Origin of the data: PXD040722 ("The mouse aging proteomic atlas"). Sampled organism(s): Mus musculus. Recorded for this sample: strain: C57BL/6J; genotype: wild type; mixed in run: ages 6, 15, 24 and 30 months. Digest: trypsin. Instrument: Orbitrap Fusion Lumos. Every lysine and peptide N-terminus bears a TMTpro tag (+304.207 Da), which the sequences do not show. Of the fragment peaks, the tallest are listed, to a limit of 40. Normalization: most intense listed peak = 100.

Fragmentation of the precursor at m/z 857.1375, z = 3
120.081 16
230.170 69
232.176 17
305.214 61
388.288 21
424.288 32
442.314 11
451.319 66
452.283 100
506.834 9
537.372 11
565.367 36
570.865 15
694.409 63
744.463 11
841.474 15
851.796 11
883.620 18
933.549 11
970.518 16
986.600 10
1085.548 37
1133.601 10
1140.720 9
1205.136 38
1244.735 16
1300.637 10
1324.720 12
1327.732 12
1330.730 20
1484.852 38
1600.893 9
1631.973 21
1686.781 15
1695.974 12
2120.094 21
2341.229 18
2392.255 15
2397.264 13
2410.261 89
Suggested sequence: FIEFEDSQEQEKK
Reliability: very strong, 99%
Modified residues: only the fixed ones
Formula: C97[13C]21H184N20[15N]6O36
Calculated monoisotopic mass: 2568.3893 Da
Intensity explained: 56%
From protein: C-Jun-amino-terminal kinase-interacting protein 4 (Spag9, Q58A65)
Protein's organism: Mus musculus
Observed mass: 2568.391 Da
Peak annotations: 451.319 (y1); 883.620 (y2); 442.314 (y2++); 506.834 (y3++); 1140.720 (y4); 570.865 (y4++); 1484.852 (y7); 452.283 (b1); 565.367 (b2); 694.409 (b3); 841.474 (b4); 970.518 (b5); 1085.548 (b6); 1300.637 (b8); 1686.781 (b11); 424.288 (a1); 537.372 (a2); 120.081 (imm. F); 305.214 (tag ion)